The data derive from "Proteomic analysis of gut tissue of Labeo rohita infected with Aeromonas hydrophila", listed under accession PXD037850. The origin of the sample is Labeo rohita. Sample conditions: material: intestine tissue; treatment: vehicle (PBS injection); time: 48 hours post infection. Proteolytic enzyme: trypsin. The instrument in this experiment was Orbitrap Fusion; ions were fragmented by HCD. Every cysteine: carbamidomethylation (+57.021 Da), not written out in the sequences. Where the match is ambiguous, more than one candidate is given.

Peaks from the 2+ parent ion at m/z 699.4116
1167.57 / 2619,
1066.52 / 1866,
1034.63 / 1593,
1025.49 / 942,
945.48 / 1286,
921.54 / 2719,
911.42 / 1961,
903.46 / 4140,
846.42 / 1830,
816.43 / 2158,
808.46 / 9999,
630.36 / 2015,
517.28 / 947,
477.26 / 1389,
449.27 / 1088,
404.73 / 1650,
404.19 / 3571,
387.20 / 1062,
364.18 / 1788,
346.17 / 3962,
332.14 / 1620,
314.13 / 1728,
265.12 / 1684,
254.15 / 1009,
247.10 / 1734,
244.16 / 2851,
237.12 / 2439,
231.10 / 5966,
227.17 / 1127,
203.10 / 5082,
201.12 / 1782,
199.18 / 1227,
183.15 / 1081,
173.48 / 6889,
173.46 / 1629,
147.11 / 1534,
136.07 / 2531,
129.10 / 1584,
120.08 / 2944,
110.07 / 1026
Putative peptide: YTVIIPPQLTPR [very likely, 90%]
PTMs: none | Calculated mass: 1396.8078 Da | Mass error: +0.6 ppm | Intensity explained: 34% | Cleavages seen: 4 of 11 | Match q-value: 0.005 | Neutral mass: 1396.809 Da
Peaks accounted for: {"808.46": "y7", "404.73": "y7 2+", "921.54": "y8", "1034.63": "y9", "265.12": "b2", "364.18": "b3", "477.26": "b4", "247.10": "b2-H2O", "346.17": "b3-H2O", "237.12": "a2", "449.27": "a4", "136.07": "imm Y"}
Another precursor seems to contribute: TETYSWLLCPK, charge 2, m/z 699.34; its peaks: y1 147.11, b2 231.10, y2 244.16, b3 332.14, y3 404.19, y4 517.28, y5 630.36, y6 816.43, y7 903.46, y9 1167.57